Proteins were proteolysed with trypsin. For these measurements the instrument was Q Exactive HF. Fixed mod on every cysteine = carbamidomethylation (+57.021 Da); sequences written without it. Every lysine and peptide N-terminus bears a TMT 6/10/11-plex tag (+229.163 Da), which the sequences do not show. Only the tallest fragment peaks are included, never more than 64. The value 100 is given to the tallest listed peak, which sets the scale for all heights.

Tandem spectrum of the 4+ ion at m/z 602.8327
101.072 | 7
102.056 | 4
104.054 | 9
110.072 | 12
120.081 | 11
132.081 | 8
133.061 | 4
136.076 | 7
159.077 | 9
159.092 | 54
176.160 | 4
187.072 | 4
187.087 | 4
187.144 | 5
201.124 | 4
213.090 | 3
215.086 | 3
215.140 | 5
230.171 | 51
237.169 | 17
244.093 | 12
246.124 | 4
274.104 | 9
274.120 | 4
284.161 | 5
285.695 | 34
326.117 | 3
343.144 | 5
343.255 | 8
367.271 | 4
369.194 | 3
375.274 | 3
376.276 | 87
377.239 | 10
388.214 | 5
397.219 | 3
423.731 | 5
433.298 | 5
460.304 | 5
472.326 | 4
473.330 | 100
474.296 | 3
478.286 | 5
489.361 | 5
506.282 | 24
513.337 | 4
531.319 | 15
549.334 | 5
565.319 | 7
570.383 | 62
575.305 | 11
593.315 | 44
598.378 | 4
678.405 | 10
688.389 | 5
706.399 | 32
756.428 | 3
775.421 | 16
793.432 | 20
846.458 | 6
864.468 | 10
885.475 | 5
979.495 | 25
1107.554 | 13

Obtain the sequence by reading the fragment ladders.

A neutral mass of 2407.302 Da follows from the precursor at m/z 602.8327 with charge 4+.

The y series goes from the C-terminus, and its starting value is water plus a proton (19.018):
y1 376.276: +357.258 = K(+229.16)
y2 473.330: +97.054 = P
y3 570.383: +97.053 = P
Spacing between the final y ion and MH+: 1837.93 = a gap that this step does not resolve

b series, read from the N-terminus, starting from a proton (1.007):
b1 377.239: +376.232 = F with the terminal +229.16
b2 506.282: +129.043 = E
b3 593.315: +87.033 = S
b4 706.399: +113.084 = L/I
b5 793.432: +87.033 = S
b6 864.468: +71.036 = A
b7 979.495: +115.027 = D
b8 1107.554: +128.059 = Q

The complement of y 570.383 lies 731.38 from b 1107.554: a gap that this step does not resolve

Combined: FESLSADQ[731.38]PPK. These steps give only the mass of each gap. L = Leu or Ile.

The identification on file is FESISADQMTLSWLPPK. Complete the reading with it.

731.38: MTLSWL, 731.368 by calculation
The peptide's calculated mass is 2407.286 Da.

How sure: near certain, 99%
What each peak is: 101.072 [imm. Q]; 102.056 [imm. E]; 104.054 [imm. M]; 120.081 [imm. F]; 159.077 [int. SA]; 159.092 [imm. W]; 187.072 [int. AD]; 187.144 [int. TL-28]; 201.124 [int. SI]; 215.140 [int. TL]; 230.171 [cleaved tag]; 237.169 [y2(2+)]; 244.093 [int. DQ]; 246.124 [int. SW-28]; 274.104 [int. SAD]; 274.120 [int. SW]; 285.695 [y3(2+)]; 376.276 [y1]; 377.239 [b1]; 473.330 [y2]; 478.286 [a2]; 506.282 [b2]; 565.319 [a3]; 570.383 [y3]; 575.305 [b3-18]; 593.315 [b3]; 678.405 [a4]; 688.389 [b4-18]; 706.399 [b4]; 775.421 [b5-18]; 793.432 [b5]; 846.458 [b6-18]; 864.468 [b6]; 979.495 [b7]; 1107.554 [b8]